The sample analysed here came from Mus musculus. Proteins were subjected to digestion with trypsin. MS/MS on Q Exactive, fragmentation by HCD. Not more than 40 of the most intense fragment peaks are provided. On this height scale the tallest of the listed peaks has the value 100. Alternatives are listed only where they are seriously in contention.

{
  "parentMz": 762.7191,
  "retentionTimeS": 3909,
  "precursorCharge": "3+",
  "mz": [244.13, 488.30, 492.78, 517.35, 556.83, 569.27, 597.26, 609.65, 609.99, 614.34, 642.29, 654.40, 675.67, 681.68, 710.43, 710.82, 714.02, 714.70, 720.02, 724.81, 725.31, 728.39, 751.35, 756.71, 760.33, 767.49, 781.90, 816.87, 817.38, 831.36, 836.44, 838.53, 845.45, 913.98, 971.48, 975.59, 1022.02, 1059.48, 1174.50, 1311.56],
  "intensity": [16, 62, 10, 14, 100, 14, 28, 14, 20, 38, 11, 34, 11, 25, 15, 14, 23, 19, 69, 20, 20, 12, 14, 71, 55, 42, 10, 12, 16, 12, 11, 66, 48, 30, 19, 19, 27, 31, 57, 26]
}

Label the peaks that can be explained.
m/z 244.13: b3
m/z 488.30: y8^2
m/z 517.35: y4
m/z 556.83: y9^2
m/z 569.27: a6
m/z 597.26: b6
m/z 614.34: y10^2
m/z 654.40: y5
m/z 681.68: y17^3
m/z 714.70: y18^3
m/z 724.81: b13^2
m/z 725.31: b13^2 M+1
m/z 728.39: y12^2
m/z 756.71: precursor-18^3
m/z 760.33: b7
m/z 767.49: y6
m/z 816.87: b15^2
m/z 817.38: b15^2 M+1
m/z 831.36: b8
m/z 836.44: y14-18^2
m/z 838.53: y7
m/z 845.45: y14^2
m/z 913.98: y15^2
m/z 971.48: y16^2
m/z 975.59: y8
m/z 1022.02: y17^2
m/z 1059.48: b10
m/z 1174.50: b11
m/z 1311.56: b12

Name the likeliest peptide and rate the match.
* SGVTDHYALDDHHALHLTRK (prob. 99%)